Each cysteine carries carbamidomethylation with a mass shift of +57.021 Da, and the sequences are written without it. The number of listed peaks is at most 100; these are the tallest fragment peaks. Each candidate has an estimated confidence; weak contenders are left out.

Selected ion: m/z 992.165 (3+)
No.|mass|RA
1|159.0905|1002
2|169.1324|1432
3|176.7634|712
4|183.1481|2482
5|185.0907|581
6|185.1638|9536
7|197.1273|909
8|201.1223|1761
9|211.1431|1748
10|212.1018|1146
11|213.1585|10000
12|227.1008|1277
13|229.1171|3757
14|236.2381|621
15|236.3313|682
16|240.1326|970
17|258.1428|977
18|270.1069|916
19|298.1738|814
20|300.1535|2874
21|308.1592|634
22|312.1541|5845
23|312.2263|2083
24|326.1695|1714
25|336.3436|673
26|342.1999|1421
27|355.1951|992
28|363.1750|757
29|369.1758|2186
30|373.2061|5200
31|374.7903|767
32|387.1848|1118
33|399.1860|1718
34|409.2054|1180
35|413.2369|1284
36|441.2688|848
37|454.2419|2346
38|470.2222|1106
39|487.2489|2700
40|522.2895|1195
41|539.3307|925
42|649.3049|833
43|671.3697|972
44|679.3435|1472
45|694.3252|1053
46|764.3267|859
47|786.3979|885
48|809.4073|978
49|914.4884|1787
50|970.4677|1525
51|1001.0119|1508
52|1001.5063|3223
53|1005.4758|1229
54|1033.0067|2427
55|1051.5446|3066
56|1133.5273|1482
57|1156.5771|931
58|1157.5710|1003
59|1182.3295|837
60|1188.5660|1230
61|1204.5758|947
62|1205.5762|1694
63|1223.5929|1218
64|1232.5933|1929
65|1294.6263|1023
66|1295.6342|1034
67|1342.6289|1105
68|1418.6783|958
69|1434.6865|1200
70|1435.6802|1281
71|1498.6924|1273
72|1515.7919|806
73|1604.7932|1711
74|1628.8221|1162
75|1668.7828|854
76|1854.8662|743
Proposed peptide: VIVEASPVDPIWGIGM[+15.9949]AGDHKDALNPEK
Confidence: secure
Next best: none
Modified residues: oxidation on M16; Formula: C132H208N34O42S; Theoretical neutral mass: 2973.4906 Da; Share of listed intensity explained: 76%; Bond coverage: 15 of 27; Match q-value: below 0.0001; Source protein: NADAR domain-containing protein (Fjoh_0750, A5FLX8); Location: 129-156; Organism: Flavobacterium johnsoniae
Peak labels: 213.1585 [b_2], 185.1638 [a_2], 312.1541 [internal PVD], 373.2061 [y_3], 229.1171 [internal VE], 1001.5063 [y_19-CH4SO^2+i], 1051.5446 [y_9], 300.1535 [internal VEA], 487.2489 [y_4], 183.1481 [internal PI-CO], 1033.0067 [y_19^2], 454.2419 [internal PIWG], 312.2263 [b_3], 914.4884 [y_8], 201.1223 [internal VE-CO], 211.1431 [internal PI], 399.1860 [internal SPVD], 326.1695 [internal DPI], 1604.7932 [y_16-CH4SO], 1205.5762 [y_11-H2O], 1001.0119 [y_19-CH4SO^2], 169.1324 [internal PV-CO], 342.1999 [internal IVE], 413.2369 [internal IVEA], 1435.6802 [y_14-CH4SO+i], 227.1008 [internal PE], 1498.6924 [y_14], 1223.5929 [y_11], 1434.6865 [y_14-CH4SO], 522.2895 [internal PVDPI], 409.2054 [internal PVDP], 212.1018 [internal NP], 387.1848 [internal VEAS], 470.2222 [y_4-NH3], 1295.6342 [y_12+i], 1294.6263 [y_12], 159.0905 [W immonium], 355.1951 [y_3-H2O], 258.1428 [y_2-H2O], 671.3697 [y_6], 197.1273 [internal PV], 786.3979 [y_7], 1668.7828 [y_16], 441.2688 [b_4], 1854.8662 [y_17], 185.0907 [internal SP]

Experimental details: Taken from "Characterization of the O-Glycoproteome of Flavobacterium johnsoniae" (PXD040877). The specimen is from Flavobacterium johnsoniae UW101. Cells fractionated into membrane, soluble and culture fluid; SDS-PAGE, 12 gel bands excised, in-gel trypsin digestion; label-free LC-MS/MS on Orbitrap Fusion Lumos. Conditions of this sample: strain: UW101; material: soluble fraction; extract: SDS-PAGE gel bands, trypsin digest. Protease used: trypsin. Data acquired on Orbitrap Fusion Lumos.